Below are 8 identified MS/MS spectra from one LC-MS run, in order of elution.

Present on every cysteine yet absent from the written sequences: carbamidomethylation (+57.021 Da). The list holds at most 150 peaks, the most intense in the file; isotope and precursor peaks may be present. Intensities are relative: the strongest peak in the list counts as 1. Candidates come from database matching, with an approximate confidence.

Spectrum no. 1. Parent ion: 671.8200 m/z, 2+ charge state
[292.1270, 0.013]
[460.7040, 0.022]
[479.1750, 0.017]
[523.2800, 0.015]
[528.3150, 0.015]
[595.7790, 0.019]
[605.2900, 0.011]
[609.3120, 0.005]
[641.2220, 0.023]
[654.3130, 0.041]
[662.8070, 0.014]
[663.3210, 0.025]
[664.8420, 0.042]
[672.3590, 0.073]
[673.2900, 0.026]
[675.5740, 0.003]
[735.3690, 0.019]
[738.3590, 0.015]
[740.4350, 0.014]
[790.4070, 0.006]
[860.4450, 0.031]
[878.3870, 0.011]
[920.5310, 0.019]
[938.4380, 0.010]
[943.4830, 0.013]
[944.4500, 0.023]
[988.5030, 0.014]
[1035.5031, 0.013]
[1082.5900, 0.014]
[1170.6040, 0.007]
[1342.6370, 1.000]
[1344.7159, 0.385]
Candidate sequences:
1. YQIEAEYDRR - highly likely, 90%
Mods: none; Calculated monoisotopic mass: 1341.6313 Da; Error: -4.4 ppm; Explained intensity: 56%; Stretches of unproven order: Y1-Q2, E4-A5, Y7-R10
Peak labels:
- y4, 609.3120
- y5, 738.3590
- y7, 938.4380
- b2, 292.1270
- b5, 605.2900
- p-H2O^2, 662.8070
- p-NH3^2, 663.3210
- p, 1342.6370

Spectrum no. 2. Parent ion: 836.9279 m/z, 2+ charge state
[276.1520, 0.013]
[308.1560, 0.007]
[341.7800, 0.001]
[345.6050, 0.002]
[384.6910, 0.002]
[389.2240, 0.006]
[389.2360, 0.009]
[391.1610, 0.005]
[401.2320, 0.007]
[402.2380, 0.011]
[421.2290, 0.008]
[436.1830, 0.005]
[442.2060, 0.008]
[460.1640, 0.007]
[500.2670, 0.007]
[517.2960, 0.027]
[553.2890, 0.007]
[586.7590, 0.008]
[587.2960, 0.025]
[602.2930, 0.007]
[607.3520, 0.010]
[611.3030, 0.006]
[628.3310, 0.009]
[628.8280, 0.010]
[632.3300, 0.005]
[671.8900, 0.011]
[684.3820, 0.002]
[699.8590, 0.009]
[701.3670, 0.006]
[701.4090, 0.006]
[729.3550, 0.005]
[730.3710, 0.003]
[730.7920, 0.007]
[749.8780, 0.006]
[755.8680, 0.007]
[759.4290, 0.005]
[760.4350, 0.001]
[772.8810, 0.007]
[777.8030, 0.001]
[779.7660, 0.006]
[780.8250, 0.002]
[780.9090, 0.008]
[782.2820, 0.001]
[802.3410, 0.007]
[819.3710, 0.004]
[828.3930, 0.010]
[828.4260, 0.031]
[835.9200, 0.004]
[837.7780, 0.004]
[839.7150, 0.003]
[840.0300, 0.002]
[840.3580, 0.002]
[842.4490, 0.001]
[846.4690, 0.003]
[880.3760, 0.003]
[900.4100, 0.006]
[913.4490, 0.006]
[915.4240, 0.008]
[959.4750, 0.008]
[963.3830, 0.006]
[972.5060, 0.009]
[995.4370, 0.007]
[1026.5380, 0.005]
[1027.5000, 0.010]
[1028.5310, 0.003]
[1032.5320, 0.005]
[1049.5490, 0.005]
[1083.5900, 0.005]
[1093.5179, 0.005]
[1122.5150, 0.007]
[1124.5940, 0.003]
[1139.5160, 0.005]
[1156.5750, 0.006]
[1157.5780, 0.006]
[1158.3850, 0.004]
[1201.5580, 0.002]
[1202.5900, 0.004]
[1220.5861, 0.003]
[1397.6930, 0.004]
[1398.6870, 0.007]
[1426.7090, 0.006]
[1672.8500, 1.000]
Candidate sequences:
1. NSEELRGGAIEQLEK - highly likely, 90%
Mods: none; Calculated monoisotopic mass: 1671.8428 Da; Error: -0.9 ppm; Explained intensity: 77%; Stretches of unproven order: N1-E4, L5-R6, G7-A9, E14-K15
Peak labels:
- y2, 276.1520
- y3, 389.2360
- y4, 517.2960
- y6, 759.4290
- y11^2, 607.3520
- b4, 460.1640
- b6, 729.3550
- b10, 1027.5000
- b11, 1156.5750
- b13, 1397.6930
- y4-NH3, 500.2670
- y5-H2O, 628.3310
- y10-NH3, 1083.5900
- b7-H2O^2, 384.6910
- b11-NH3, 1139.5160
- p-NH3^2, 828.4260
- p, 1672.8500
- y6 M+1, 760.4350
- b11 M+1, 1157.5780
- b13 M+1, 1398.6870

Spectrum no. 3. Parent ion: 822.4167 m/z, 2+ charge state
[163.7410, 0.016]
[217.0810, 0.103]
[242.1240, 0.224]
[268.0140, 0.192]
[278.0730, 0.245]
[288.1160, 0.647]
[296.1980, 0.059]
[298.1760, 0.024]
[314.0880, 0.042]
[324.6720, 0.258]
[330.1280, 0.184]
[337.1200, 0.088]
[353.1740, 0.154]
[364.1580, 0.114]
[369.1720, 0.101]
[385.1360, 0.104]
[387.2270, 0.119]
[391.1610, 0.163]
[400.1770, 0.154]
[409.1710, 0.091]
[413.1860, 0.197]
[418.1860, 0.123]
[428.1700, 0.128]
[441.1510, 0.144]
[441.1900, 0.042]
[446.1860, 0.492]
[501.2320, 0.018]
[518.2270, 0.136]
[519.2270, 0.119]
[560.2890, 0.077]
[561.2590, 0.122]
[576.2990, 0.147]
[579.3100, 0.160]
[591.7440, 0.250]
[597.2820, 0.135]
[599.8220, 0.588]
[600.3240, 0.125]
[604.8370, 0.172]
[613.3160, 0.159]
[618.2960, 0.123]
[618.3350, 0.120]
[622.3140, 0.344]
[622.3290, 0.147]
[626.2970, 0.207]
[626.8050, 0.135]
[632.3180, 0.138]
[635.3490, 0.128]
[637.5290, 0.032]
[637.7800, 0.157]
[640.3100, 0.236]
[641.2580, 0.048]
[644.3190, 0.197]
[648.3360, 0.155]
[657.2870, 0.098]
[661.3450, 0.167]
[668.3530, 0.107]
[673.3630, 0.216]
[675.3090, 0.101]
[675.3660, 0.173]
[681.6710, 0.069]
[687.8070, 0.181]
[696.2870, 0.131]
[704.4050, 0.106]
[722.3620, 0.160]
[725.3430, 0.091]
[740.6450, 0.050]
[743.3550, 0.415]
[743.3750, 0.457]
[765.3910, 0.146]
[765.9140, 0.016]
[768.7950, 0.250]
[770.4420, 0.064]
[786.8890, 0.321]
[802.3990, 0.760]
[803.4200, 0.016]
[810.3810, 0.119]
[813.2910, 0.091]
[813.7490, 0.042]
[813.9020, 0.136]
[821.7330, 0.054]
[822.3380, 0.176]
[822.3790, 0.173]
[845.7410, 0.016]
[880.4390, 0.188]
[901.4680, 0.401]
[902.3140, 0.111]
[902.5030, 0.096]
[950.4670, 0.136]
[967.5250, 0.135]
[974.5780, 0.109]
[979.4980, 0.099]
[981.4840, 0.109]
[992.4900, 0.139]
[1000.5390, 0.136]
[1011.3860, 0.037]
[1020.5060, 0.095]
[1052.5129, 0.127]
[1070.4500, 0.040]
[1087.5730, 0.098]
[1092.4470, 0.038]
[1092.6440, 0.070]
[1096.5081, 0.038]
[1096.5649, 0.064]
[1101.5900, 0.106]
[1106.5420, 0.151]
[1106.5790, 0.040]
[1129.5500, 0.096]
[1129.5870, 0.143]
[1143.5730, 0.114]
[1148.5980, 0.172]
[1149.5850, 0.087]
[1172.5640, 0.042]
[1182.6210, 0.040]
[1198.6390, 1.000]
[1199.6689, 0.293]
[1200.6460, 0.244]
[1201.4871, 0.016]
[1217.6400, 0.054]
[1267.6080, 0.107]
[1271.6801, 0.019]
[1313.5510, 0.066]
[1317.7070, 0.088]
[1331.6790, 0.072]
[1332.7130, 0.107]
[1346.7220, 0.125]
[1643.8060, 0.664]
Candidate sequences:
1. ASSEAPTVVEVDLGNR - almost certain, 99%
Mods: none; Calculated monoisotopic mass: 1642.8162 Da; Error: +1.6 ppm; Explained intensity: 32%; Stretches of unproven order: S3-E4, V11-R16
Peak labels:
- y6, 673.3630
- y7, 802.3990
- y8, 901.4680
- y9, 1000.5390
- y10, 1101.5900
- y11, 1198.6390
- y11^2, 599.8220
- y12^2, 635.3490
- y14^2, 743.3750
- y15^2, 786.8890
- b5, 446.1860
- b8, 743.3550
- b5-H2O, 428.1700
- b8-H2O, 725.3430
- b11-H2O, 1052.5129
- p-NH3^2, 813.9020
- SEA internal, 288.1160
- PTV internal, 298.1760
- y11^2 M+1, 600.3240

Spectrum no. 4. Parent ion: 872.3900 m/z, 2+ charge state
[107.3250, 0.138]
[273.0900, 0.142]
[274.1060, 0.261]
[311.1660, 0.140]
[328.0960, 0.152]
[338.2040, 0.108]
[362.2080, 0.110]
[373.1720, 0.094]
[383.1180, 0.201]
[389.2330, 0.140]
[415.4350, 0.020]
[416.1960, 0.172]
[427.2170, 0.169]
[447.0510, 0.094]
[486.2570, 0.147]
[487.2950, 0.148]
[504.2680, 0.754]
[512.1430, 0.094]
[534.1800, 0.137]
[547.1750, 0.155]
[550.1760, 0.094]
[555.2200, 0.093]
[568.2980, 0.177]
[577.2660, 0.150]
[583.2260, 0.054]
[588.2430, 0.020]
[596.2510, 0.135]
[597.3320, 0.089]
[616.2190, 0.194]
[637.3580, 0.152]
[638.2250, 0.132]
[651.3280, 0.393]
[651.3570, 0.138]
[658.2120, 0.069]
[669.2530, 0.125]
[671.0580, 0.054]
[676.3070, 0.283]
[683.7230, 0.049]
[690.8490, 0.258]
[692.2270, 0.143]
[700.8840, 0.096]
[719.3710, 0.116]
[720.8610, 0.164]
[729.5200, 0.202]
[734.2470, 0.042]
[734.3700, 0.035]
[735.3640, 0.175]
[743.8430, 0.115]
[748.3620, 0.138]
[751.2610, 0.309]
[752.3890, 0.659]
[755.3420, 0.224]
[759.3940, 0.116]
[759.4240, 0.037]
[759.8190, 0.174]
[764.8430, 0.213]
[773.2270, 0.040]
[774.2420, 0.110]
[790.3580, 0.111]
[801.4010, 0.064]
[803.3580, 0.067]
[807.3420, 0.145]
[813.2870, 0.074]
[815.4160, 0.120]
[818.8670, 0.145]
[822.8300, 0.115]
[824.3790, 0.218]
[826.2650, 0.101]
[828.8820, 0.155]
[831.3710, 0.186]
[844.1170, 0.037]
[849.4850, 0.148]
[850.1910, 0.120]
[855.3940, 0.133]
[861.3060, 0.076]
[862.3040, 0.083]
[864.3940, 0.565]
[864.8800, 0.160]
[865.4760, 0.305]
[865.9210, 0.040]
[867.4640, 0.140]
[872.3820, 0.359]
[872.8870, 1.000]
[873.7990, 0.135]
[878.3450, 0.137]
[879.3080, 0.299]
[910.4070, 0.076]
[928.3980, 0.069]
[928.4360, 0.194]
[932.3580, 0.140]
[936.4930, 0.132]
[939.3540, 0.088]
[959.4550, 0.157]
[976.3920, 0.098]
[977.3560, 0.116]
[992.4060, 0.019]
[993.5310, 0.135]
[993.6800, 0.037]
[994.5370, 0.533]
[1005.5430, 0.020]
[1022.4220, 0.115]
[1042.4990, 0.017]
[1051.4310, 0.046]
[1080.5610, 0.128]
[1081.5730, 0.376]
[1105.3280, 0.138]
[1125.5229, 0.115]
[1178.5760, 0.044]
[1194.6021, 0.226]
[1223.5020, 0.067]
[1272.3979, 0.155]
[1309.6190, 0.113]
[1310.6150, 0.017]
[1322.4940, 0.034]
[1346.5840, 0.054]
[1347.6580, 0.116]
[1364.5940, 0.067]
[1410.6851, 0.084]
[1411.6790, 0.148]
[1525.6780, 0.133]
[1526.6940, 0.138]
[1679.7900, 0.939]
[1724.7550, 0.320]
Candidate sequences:
1. AM(+15.99)DTDNSGAITFDELK - almost certain, 99%
Mods: oxidation on M2; Calculated monoisotopic mass: 1742.7669 Da; Error: -0.8 ppm; Explained intensity: 24%; Stretches of unproven order: A1-M2, E14-K16
Peak labels:
- y3, 389.2330
- y4, 504.2680
- y5, 651.3280
- y6, 752.3890
- y7, 865.4760
- y8, 936.4930
- y9, 993.5310
- y10, 1080.5610
- y11, 1194.6021
- y12, 1309.6190
- y13, 1410.6851
- y14, 1525.6780
- b5, 550.1760
- b7, 751.2610
- b9, 879.3080
- b10, 992.4060
- y4-H2O, 486.2570
- y6-H2O, 734.3700
- y6-NH3, 735.3640
- b9-H2O, 861.3060
- b9-NH3, 862.3040
- b10-CH4SO, 928.3980
- b12-NH3, 1223.5020
- ITF internal, 362.2080
- y12 M+1, 1310.6150
- y14 M+1, 1526.6940

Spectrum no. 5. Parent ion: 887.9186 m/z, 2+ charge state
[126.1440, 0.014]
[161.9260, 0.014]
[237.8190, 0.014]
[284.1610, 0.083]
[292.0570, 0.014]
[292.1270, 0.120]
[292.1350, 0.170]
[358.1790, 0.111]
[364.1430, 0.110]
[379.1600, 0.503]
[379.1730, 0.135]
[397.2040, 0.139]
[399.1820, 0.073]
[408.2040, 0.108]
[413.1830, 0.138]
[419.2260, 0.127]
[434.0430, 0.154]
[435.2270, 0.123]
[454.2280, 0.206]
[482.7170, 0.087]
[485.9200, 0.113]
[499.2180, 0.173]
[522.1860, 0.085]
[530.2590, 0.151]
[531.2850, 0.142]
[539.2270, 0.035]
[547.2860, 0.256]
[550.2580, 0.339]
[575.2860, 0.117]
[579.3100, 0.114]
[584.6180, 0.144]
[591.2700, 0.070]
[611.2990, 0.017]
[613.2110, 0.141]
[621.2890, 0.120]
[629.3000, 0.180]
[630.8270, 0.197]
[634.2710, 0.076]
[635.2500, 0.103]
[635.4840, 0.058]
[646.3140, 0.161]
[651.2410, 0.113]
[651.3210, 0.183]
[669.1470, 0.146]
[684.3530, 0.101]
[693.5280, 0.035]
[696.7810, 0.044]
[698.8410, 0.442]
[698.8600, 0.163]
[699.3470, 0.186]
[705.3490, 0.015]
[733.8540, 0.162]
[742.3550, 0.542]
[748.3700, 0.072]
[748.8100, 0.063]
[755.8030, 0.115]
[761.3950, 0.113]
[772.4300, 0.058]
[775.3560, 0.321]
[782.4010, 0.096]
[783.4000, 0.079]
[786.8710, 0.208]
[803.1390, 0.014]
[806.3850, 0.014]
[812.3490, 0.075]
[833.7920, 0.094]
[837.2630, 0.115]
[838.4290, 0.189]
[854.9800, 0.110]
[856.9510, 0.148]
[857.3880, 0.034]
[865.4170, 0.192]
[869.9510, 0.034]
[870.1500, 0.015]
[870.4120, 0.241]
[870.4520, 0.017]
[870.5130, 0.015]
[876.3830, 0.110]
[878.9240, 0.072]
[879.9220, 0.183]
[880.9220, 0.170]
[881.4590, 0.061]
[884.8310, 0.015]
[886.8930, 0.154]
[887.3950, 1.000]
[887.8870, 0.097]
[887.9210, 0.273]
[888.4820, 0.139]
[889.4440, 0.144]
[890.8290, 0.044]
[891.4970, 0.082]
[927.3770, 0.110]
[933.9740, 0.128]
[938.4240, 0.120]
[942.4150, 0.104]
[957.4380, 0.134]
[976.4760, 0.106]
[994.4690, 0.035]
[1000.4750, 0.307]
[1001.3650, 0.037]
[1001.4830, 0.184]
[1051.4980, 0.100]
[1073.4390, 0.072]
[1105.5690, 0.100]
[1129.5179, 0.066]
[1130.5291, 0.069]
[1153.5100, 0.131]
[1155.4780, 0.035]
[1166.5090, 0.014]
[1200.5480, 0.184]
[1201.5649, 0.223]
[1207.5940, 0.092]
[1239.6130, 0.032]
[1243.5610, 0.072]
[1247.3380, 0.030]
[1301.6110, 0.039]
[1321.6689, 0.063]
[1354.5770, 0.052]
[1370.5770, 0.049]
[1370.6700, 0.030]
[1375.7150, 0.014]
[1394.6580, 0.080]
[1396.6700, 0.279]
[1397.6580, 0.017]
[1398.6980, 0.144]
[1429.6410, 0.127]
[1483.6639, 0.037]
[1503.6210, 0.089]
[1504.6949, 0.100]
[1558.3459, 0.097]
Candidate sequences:
1. YQSPVAEISSYDYPR - almost certain, 99%
Mods: none; Calculated monoisotopic mass: 1773.8210 Da; Error: +0.9 ppm; Explained intensity: 32%; Stretches of unproven order: P4-V5, I8-Y11, Y13-R15
Peak labels:
- y3, 435.2270
- y4, 550.2580
- y8, 1000.4750
- y9, 1129.5179
- y10, 1200.5480
- y12, 1396.6700
- y12^2, 698.8410
- y13^2, 742.3550
- y14^2, 806.3850
- b2, 292.1270
- b3, 379.1600
- b5, 575.2860
- b6, 646.3140
- b7, 775.3560
- y13-NH3^2, 733.8540
- b6-NH3, 629.3000
- a5, 547.2860
- p-H2O^2, 878.9240
- p^2, 887.9210
- SPV internal, 284.1610
- PVAE internal, 397.2040
- y12^2 M+1, 699.3470
- y8 M+1, 1001.4830
- y9 M+1, 1130.5291

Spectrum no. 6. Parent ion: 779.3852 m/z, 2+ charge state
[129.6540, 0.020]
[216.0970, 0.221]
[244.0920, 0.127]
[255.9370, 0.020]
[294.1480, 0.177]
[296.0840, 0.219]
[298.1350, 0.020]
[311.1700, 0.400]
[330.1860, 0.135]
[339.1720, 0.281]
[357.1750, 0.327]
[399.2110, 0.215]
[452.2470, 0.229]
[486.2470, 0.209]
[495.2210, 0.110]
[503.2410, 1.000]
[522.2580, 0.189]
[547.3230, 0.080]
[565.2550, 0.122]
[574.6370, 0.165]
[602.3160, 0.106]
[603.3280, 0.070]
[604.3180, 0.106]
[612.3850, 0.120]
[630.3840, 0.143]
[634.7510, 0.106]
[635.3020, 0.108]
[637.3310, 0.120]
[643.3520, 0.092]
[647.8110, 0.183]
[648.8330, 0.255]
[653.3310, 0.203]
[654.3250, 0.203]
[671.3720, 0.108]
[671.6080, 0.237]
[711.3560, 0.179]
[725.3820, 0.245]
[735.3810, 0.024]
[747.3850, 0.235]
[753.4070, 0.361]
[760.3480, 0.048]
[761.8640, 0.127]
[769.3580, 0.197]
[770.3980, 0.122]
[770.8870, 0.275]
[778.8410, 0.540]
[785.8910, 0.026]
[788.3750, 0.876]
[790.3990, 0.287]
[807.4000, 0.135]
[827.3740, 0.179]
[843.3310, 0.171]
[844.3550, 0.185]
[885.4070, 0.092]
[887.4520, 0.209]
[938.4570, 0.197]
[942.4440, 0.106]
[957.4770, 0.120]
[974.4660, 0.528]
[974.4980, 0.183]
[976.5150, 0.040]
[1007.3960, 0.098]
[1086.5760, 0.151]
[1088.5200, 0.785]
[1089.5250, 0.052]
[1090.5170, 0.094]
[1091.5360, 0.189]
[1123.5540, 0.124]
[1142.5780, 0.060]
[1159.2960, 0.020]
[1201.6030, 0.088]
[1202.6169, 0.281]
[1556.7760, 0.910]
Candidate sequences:
1. ENLLNSVADVSPDGK - almost certain, 99%
Mods: none; Calculated monoisotopic mass: 1556.7682 Da; Error: -7.9 ppm; Explained intensity: 40%; Stretches of unproven order: E1-N2, A8-D9, P12-K15
Peak labels:
- y5, 503.2410
- y6, 602.3160
- y8, 788.3750
- y9, 887.4520
- y10, 974.4660
- y11, 1088.5200
- y12, 1201.6030
- b2, 244.0920
- b3, 357.1750
- b7, 770.3980
- b11, 1142.5780
- y13-H2O^2, 648.8330
- b3-H2O, 339.1720
- b4-H2O, 452.2470
- b6-H2O, 653.3310
- b9-H2O, 938.4570
- a2, 216.0970
- p-NH3^2, 770.8870
- y11 M+1, 1089.5250

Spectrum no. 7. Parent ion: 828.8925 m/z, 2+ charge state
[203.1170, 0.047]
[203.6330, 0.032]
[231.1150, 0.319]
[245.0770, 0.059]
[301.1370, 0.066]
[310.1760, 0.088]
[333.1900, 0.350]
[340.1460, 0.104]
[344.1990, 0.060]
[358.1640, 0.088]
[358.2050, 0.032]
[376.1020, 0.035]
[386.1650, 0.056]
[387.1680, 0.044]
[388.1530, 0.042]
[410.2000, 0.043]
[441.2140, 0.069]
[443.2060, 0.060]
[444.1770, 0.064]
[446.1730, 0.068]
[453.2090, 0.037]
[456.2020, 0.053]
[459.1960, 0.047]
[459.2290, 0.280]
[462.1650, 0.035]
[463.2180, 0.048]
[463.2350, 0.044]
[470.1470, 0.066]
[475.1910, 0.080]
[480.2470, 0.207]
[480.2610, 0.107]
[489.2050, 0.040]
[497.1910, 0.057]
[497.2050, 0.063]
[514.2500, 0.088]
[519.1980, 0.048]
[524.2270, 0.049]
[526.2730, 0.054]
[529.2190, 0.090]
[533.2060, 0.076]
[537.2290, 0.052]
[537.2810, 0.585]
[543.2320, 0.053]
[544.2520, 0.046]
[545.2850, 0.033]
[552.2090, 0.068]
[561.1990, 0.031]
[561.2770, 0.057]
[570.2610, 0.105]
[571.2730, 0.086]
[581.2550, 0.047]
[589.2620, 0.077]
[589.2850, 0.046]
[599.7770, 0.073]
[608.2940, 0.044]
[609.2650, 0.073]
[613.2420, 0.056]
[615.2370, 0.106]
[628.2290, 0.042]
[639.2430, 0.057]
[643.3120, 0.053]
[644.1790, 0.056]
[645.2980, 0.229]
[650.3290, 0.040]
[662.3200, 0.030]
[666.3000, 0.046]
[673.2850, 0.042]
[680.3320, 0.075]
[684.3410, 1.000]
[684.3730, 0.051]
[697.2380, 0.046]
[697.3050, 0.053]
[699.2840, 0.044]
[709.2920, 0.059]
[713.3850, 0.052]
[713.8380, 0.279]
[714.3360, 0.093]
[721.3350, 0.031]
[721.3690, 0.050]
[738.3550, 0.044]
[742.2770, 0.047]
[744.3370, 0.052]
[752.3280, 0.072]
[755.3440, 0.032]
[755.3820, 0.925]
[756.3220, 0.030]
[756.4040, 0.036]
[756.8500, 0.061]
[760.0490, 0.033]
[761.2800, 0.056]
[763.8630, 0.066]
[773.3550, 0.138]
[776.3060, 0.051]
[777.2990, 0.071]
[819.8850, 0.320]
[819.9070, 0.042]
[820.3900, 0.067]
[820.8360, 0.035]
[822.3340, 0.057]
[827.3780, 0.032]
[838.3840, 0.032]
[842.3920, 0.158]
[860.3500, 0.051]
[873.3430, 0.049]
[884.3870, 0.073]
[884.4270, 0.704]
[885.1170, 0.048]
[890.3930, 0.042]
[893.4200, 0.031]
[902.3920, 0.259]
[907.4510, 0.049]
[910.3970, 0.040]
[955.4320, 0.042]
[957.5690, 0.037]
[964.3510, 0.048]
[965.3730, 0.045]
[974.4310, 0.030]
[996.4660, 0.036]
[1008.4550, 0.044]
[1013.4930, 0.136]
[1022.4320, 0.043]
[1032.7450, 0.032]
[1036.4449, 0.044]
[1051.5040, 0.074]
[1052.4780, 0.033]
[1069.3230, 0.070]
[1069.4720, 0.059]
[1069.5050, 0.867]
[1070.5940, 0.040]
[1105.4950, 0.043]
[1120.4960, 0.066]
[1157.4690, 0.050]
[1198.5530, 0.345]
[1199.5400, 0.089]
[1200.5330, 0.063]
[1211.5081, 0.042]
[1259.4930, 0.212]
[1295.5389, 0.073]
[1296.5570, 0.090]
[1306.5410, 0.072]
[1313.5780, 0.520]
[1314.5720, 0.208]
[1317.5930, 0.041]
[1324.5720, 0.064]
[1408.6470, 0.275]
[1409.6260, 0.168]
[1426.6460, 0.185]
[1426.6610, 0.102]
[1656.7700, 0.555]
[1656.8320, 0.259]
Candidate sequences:
1. MVIDEGQEAFGFTGR - almost certain, 99%
Mods: none; Calculated monoisotopic mass: 1655.7614 Da; Error: +5.5 ppm; Explained intensity: 60%; Stretches of unproven order: M1-V2, T13-R15
Peak labels:
- y3, 333.1900
- y4, 480.2610
- y5, 537.2810
- y6, 684.3410
- y7, 755.3820
- y8, 884.4270
- y10, 1069.5050
- y11, 1198.5530
- y11^2, 599.7770
- y12, 1313.5780
- y13, 1426.6610
- y13^2, 713.8380
- b2, 231.1150
- b3, 344.1990
- b4, 459.2290
- b6, 645.2980
- b7, 773.3550
- b8, 902.3920
- b10, 1120.4960
- b12, 1324.5720
- y4-NH3, 463.2350
- y7-NH3, 738.3550
- y10-H2O, 1051.5040
- y10-NH3, 1052.4780
- y12-NH3, 1296.5570
- y13-H2O, 1408.6470
- y13-NH3, 1409.6260
- b4-H2O, 441.2140
- b5-H2O, 570.2610
- b7-H2O, 755.3440
- b7-NH3, 756.3220
- b8-H2O, 884.3870
- b9-H2O, 955.4320
- p-H2O^2, 819.8850
- p, 1656.7700
- DE internal, 245.0770
- IDE internal, 358.1640
- GQEA internal, 386.1650
- y13^2 M+1, 714.3360
- p-H2O^2 M+1, 820.3900
- y12 M+1, 1314.5720

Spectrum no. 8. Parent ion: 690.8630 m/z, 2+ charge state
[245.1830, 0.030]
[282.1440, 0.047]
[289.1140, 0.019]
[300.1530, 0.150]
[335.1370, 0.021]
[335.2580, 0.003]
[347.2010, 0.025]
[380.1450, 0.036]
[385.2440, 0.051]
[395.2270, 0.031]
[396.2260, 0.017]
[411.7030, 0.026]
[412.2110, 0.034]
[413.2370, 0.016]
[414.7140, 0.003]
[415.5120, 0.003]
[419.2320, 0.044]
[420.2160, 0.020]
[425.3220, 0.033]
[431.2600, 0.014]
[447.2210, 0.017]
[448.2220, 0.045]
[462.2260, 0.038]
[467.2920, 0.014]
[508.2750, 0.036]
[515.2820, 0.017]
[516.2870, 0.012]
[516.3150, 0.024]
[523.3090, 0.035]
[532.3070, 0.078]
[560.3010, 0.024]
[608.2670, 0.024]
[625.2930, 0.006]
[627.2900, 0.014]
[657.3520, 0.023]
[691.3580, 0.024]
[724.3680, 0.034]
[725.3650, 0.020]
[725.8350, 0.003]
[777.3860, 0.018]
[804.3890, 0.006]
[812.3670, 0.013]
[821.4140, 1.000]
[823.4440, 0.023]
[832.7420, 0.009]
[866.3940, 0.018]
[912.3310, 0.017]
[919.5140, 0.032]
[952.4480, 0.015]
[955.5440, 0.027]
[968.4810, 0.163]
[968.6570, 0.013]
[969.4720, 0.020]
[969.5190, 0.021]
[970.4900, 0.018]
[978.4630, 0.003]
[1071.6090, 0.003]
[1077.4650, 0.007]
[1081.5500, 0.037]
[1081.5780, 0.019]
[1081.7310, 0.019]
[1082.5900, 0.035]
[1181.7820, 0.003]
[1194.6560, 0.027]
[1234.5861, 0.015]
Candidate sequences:
1. EGLLFPVYDTAR - almost certain, 99%
Mods: none; Calculated monoisotopic mass: 1379.7085 Da; Error: +2.1 ppm; Explained intensity: 68%; Stretches of unproven order: E1-G2, T10-R12
Peak labels:
- y3, 347.2010
- y4, 462.2260
- y5, 625.2930
- y6, 724.3680
- y7, 821.4140
- y8, 968.4810
- y9, 1081.5780
- y10, 1194.6560
- b3, 300.1530
- b4, 413.2370
- b5, 560.3010
- b6, 657.3520
- y5-NH3, 608.2670
- y7-NH3, 804.3890
- b3-H2O, 282.1440
- b4-H2O, 395.2270
- a4, 385.2440
- a5, 532.3070
- YDT internal, 380.1450
- GLLF internal, 431.2600
- y6 M+1, 725.3650

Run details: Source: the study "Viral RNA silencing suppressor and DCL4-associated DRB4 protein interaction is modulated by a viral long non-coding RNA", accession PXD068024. The origin of the sample is Nicotiana benthamiana. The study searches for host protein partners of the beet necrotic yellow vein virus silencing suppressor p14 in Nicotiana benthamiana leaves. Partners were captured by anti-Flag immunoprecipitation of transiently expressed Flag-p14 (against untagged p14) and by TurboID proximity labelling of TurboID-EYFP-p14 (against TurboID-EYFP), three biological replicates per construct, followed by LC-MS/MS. Agroinfiltrated leaves; biotin 200 µM for 6 h; RIPA lysis, desalting, streptavidin bead enrichment, on-bead trypsin digestion; nanoElute 2 with timsTOF Pro 2, DDA. Anti-Flag immunoprecipitation runs on Q Exactive Plus. Experimental condition: material: leaf; treatment: TurboID-EYFP-p14 (bait); extract: streptavidin enrichment of biotinylated proteins; dose: 200 µM biotin; time: 40 h post-infiltration plus 6 h biotin; method: timsTOF Pro 2, DDA. The proteins had been digested by trypsin.